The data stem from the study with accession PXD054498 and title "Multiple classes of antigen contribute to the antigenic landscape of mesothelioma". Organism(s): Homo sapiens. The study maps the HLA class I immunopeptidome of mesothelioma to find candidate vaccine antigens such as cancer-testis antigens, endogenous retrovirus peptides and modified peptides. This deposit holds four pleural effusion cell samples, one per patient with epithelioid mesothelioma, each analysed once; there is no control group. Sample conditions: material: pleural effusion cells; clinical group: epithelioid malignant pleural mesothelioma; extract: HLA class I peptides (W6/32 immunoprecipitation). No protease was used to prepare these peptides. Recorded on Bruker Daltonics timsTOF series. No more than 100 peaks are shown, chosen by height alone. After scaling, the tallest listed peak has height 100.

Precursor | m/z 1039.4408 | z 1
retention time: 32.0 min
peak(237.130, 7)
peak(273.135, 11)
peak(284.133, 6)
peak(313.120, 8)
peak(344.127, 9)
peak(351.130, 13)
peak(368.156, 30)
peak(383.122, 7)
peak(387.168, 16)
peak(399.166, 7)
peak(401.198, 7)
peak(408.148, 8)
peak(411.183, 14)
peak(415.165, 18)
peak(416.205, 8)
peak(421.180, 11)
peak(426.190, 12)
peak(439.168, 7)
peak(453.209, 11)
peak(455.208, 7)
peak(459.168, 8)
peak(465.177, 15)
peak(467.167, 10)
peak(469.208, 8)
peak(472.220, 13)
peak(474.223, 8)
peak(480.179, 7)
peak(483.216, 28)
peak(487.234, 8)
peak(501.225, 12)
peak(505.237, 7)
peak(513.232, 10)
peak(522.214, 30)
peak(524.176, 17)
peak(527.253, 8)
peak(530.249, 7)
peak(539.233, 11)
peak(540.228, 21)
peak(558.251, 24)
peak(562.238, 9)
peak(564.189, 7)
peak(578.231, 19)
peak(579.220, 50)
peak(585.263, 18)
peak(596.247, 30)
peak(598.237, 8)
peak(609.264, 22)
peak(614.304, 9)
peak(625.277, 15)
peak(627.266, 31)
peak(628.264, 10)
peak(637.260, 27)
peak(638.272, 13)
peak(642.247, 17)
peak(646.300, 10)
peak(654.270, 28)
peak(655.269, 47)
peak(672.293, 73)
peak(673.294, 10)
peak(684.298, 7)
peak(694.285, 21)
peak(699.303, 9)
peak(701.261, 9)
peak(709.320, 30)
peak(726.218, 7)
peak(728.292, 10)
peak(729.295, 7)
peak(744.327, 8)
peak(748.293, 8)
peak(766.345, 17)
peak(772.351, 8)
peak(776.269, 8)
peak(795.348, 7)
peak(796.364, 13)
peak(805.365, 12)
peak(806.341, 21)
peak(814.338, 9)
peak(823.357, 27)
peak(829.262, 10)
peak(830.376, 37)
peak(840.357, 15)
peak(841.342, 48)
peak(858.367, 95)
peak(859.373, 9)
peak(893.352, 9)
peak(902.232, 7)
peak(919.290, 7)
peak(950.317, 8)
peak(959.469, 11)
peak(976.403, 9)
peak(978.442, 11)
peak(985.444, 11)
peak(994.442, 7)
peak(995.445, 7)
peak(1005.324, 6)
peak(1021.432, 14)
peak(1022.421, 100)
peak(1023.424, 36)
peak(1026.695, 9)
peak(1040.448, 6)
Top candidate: SEGGLGGNWY (secure)
PTMs: none; Precursor mass error: -6.9 ppm; Explained intensity: 52%; From protein: Cation-independent mannose-6-phosphate receptor (IGF2R, P11717); Location: 786-795; Precursor neutral mass: 1038.434 Da; Stretches of unproven order: S1-E2
Labelled peaks:
| m/z | ion |
|---|---|
| 368.16 | y2 |
| 415.17 | internal-GGNW |
| 426.19 | b5-H2O |
| 483.22 | b6-H2O |
| 501.23 | b6 |
| 530.25 | a7 |
| 539.23 | y4 |
| 540.23 | b7-H2O |
| 558.25 | b7 |
| 579.22 | y5-NH3 |
| 596.25 | y5 |
| 654.27 | b8-H2O |
| 655.27 | b8-NH3 |
| 672.29 | b8 |
| 673.29 | b8 isotope |
| 709.32 | y6 |
| 766.35 | y7 |
| 806.34 | y8-NH3 |
| 823.36 | y8 |
| 830.38 | a9 |
| 840.36 | b9-H2O |
| 841.34 | b9-NH3 |
| 858.37 | b9 |
| 859.37 | b9 isotope |
| 1021.43 | precursor-H2O |
| 1022.42 | precursor-NH3 |
| 1023.42 | precursor-NH3 isotope |